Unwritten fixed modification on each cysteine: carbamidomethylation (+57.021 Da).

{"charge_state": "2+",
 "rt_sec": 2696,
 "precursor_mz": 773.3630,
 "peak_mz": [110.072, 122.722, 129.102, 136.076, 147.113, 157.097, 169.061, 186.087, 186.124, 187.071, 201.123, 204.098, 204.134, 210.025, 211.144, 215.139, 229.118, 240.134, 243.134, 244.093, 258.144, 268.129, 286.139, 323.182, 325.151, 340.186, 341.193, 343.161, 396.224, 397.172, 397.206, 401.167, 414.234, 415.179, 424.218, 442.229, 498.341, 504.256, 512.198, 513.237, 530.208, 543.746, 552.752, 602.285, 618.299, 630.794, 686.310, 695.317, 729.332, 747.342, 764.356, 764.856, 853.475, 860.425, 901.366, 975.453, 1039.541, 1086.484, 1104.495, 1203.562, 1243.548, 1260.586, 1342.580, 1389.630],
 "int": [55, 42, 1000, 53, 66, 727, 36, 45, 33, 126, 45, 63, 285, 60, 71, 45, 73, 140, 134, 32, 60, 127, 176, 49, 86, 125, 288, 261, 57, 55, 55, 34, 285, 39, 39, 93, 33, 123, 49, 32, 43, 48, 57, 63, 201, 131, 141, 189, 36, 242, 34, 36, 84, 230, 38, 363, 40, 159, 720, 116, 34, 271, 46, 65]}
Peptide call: GVEGVEDLENYHGK (99%)
PTMs: none | Chemical formula: C66H100N18O25 | Share of listed intensity explained: 86% | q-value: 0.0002 | Precursor neutral mass: 1544.711 Da | Stretches of unproven order: G1-V2
Peak labels: y1 147.113; y2 204.134; y3 341.193; y4 504.256; y5 618.299; y6 747.342; y7 860.425; y8 975.453; y9 1104.495; y9++ 552.752; y10 1203.562; y10++ 602.285; y11 1260.586; y11++ 630.794; y12 1389.630; y12++ 695.317; b2 157.097; b3 286.139; b4 343.161; b5 442.229; b12 1342.580; y2-H2O 186.124; y3-H2O 323.182; y6-H2O 729.332; y9-H2O 1086.484; y9-H2O++ 543.746; y11-NH3 1243.548; b3-H2O 268.129; b4-H2O 325.151; b5-H2O 424.218; a2 129.102; a3 258.144; a5 414.234; precursor-H2O++ 764.356; precursor-NH3++ 764.856; int. EG-H2O 169.061; int. EG 187.071; int. VE-CO 201.123; int. LE-CO 215.139; int. VE 229.118; int. LE 243.134; int. EN 244.093; int. GVED 401.167; int. EGVE 415.179; Imm-H 110.072; Imm-Y 136.076

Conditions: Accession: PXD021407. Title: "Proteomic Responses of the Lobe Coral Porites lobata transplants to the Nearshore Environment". Sample from Porites lobata. The sample: material: coral fragment; extract: host S9 post-mitochondrial protein fraction, tryptic digest. Protein cleavage by trypsin. Peptides were fragmented with HCD and the spectra were recorded on Q Exactive.